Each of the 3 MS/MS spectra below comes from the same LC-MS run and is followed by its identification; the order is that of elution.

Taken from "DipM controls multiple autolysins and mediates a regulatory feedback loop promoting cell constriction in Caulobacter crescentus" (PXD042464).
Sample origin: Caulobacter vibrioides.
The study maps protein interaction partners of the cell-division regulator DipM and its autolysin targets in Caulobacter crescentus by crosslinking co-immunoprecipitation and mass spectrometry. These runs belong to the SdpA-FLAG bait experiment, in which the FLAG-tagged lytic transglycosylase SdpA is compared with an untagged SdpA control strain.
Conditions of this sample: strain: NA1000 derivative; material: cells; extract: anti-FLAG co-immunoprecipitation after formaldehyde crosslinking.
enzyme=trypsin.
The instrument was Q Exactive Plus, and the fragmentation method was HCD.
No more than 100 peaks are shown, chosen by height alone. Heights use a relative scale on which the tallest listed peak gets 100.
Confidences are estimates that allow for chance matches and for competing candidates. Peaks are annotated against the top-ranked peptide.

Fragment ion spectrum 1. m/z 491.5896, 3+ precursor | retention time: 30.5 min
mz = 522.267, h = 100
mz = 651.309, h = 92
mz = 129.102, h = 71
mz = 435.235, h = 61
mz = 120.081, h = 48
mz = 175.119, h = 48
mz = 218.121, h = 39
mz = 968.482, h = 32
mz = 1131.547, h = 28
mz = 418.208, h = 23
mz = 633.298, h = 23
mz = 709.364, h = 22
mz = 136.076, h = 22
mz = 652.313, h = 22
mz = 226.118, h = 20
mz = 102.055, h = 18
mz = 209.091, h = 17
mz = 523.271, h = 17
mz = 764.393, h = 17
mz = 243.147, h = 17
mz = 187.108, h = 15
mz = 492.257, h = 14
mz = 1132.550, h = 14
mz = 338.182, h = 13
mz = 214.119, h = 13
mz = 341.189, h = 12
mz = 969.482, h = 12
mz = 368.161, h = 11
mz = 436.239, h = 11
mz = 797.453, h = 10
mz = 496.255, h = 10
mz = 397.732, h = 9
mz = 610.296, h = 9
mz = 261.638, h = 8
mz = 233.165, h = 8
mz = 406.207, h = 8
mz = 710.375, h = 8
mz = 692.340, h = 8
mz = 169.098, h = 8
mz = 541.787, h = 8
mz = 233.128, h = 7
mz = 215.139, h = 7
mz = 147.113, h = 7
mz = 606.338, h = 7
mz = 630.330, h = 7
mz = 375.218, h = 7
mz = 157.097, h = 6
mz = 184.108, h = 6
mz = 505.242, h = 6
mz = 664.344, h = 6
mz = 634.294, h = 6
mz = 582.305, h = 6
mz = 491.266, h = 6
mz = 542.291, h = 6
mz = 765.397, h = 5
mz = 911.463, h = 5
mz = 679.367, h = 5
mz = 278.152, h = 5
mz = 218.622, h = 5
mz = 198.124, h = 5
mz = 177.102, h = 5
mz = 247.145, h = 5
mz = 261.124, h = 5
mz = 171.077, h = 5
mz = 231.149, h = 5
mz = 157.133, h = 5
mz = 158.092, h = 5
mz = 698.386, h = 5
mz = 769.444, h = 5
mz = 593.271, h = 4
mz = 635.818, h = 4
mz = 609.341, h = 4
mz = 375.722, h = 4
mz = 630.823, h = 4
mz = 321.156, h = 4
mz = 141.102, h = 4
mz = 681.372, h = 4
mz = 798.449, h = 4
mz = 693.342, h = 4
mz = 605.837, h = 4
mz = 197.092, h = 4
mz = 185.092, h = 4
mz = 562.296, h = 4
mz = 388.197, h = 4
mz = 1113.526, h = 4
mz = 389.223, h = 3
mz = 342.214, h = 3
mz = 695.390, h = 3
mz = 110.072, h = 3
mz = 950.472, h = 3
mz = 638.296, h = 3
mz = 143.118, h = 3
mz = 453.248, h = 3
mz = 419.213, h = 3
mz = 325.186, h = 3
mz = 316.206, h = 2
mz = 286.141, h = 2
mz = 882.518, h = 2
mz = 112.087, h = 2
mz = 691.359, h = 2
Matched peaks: 522.267: y4; 651.309: y5; 435.235: y3; 120.081: Imm-F; 175.119: y1; 218.121: y3++; 968.482: y8; 1131.547: y9; 418.208: y3-NH3; 633.298: y5-H2O; 709.364: b6; 136.076: Imm-Y; 652.313: y5 13C; 102.055: Imm-E; 523.271: y4 13C; 764.393: y6; 243.147: internal-NK; 1132.550: y9 13C; 338.182: y2; 214.119: b2; 969.482: y8 13C; 368.161: internal-YGF; 436.239: y3 13C; 496.255: internal-KYGF; 261.638: y4++; 406.207: internal-NKY; 692.340: b6-NH3; 233.128: internal-PY-CO; 630.330: y10++; 157.097: internal-SP-CO; 505.242: y4-NH3; 765.397: y6 13C; 911.463: y7; 218.622: y3++ 13C; 261.124: internal-PY; 158.092: y1-NH3; 321.156: y2-NH3; 681.372: a6; 693.342: b6-NH3 13C; 197.092: b2-NH3; 185.092: internal-SP; 562.296: b5; 1113.526: y9-H2O; 342.214: b3; 950.472: y8-H2O; 419.213: y3-NH3 13C; 325.186: b3-NH3; 112.087: Imm-R-NH3; 691.359: b6-H2O
Best candidate: VNKYGFIESPYR
Conf.: confident
Chemical formula: C69H101N17O19 | Monoisotopic mass: 1471.7460 Da | Share of listed intensity explained: 68%

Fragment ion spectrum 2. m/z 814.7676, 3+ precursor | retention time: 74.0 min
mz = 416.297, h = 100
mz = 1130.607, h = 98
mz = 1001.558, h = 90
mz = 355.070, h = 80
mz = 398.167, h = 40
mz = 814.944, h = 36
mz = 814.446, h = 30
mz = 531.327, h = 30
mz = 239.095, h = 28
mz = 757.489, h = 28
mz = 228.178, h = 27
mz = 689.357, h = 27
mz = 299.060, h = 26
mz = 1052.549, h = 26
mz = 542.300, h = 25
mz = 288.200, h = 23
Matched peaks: 416.297: y3; 1130.607: y9; 1001.558: y8; 398.167: b4; 531.327: y4; 757.489: y6; 1052.549: b10
Best candidate: [-17.0265]-QTQGLKDQLGFIEDELIDLRK
Conf.: fairly confident
Chemical formula: C108H176N28O36 | Monoisotopic mass: 2441.2802 Da | Share of listed intensity explained: 58%

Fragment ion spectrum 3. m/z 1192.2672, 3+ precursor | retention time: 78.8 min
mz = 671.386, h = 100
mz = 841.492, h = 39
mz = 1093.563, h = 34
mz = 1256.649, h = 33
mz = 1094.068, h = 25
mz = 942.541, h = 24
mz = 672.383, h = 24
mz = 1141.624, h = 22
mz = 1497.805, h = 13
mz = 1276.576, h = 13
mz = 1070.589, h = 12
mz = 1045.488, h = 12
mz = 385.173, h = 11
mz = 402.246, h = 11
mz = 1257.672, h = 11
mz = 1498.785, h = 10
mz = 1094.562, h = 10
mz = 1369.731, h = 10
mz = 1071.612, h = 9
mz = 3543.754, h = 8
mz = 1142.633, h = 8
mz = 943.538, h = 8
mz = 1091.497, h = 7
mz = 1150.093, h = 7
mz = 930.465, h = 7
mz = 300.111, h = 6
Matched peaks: 671.386: y7; 841.492: y9; 1093.563: y24++; 1256.649: y13; 1094.068: y24++ 13C; 942.541: y10; 672.383: y7 13C; 1141.624: y12; 1497.805: y16; 1276.576: b12; 1070.589: y11; 385.173: internal-PATD; 402.246: y4; 1094.562: y24++ 13C2; 1369.731: y14; 1142.633: y12 13C; 943.538: y10 13C; 1150.093: y25++
Best candidate: AASPATDISEFWLPAGGGTTFGALDAQTGLPTAGLGR
Conf.: fairly confident
Chemical formula: C159H244N42O52 | Monoisotopic mass: 3573.7740 Da | Share of listed intensity explained: 85%